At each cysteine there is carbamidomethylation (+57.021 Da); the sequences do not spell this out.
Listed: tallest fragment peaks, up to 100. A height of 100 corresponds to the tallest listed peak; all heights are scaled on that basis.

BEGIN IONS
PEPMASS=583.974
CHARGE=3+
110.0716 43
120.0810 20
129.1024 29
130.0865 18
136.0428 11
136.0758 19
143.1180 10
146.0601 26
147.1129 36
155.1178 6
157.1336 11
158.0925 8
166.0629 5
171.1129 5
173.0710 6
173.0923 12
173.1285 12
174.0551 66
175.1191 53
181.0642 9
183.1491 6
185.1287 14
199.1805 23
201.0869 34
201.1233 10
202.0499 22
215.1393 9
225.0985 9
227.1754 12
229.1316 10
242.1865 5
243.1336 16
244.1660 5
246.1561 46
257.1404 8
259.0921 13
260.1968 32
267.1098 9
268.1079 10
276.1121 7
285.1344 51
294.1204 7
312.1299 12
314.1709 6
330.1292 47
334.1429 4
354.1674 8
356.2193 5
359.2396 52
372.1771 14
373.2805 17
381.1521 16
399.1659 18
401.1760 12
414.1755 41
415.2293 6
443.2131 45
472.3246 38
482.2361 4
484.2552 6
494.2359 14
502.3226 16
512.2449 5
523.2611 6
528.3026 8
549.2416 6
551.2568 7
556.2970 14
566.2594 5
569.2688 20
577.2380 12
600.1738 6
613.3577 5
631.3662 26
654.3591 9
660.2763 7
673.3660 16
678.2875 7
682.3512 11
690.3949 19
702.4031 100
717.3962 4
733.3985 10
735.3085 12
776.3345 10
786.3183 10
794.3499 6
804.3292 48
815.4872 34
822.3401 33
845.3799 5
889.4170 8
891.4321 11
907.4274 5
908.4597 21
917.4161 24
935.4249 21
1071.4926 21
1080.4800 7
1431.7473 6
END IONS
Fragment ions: 147.1129 -> y1, 260.1968 -> y2, 373.2805 -> y3, 502.3226 -> y4, 631.3662 -> y5, 702.4031 -> y6, 815.4872 -> y7, 733.3985 -> y13²⁺, 285.1344 -> b2, 414.1755 -> b3, 577.2380 -> b4, 678.2875 -> b5, 735.3085 -> b6, 822.3401 -> b7, 935.4249 -> b8, 129.1024 -> y1-H2O, 130.0865 -> y1-NH3, 242.1865 -> y2-H2O, 613.3577 -> y5-H2O, 528.3026 -> y10-NH3²⁺, 660.2763 -> b5-H2O, 804.3292 -> b7-H2O, 917.4161 -> b8-H2O, 257.1404 -> a2, 549.2416 -> a4, 794.3499 -> a7, 907.4274 -> a8, 314.1709 -> internal-IAE, 330.1292 -> internal-AEE, 354.1674 -> internal-EEL-H2O, 356.2193 -> internal-ELL, 372.1771 -> internal-EEL, 443.2131 -> internal-IAEE, 110.0716 -> H immonium, 120.0810 -> F immonium, 136.0758 -> Y immonium
Top hit: FHEYTGSLIAEELLK (confidence 99%)
Modified residues: none | Theoretical neutral mass: 1748.8985 Da | Intensity explained: 48% | Cleavages seen: 13 of 14 | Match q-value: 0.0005 | Neutral mass: 1748.900 Da | Stretches of unproven order: F1-H2

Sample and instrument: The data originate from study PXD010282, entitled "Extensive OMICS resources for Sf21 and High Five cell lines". The study covers Spodoptera frugiperda and Trichoplusia ni. Sample details: strain: Sf21; material: cells; extract: tryptic peptides, high pH reversed-phase prefractionated; method: MaxQuant Andromeda peak list, HCD FTMS. Proteins were proteolysed with trypsin. These are deconvoluted peaks, so an ion of higher charge, the precursor included, can appear at its 1+ m/z.